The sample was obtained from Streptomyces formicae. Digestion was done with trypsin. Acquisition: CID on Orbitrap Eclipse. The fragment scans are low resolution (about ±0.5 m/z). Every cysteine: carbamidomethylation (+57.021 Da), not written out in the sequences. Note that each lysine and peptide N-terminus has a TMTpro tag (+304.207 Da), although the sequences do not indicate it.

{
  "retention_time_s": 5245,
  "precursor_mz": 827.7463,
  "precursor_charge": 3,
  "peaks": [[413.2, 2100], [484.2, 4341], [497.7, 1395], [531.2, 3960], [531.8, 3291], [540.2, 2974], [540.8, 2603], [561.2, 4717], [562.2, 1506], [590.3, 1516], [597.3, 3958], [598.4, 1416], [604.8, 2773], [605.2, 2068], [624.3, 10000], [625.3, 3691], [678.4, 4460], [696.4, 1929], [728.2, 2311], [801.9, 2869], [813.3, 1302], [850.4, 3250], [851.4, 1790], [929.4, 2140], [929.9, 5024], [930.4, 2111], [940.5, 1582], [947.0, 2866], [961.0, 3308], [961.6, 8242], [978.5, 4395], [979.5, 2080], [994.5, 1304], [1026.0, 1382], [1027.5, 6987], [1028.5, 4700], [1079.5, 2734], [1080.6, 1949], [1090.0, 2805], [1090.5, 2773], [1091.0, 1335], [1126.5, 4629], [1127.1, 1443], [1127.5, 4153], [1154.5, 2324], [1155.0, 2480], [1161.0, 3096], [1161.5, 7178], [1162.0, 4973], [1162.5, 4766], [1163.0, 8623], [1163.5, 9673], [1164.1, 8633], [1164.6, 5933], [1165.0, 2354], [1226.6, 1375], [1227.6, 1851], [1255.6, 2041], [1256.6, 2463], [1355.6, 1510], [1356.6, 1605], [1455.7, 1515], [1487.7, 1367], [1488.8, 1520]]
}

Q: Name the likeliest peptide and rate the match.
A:
  GFDPEQTFEVSDEVLAHTR [confident, 99%]

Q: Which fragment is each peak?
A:
y3 413.2
y4 484.2
y5 597.3
y5 isotope 598.4
b3 624.3
b3 isotope 625.3
b9^2 678.4
y6 696.4
b10^2 728.2
b5 850.4
b5 isotope 851.4
y16^2 929.9
y8 940.5
b6 978.5
b6 isotope 979.5
b16-H2O^2 1026.0
y9 1027.5
y9 isotope 1028.5
b7 1079.5
b7 isotope 1080.6
y10 1126.5
b18^2 1154.5
b8 1226.6
y11 1255.6
b9 1355.6
b9 isotope 1356.6

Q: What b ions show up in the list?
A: b3, b5, b6, b7, b8, b9, b10 and b18.

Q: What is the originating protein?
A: Transketolase (KY5_1859, A0A291Q5W8), residues 297 to 315.

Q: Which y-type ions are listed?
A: y3, y4, y5, y6, y8, y9, y10, y11 and y16.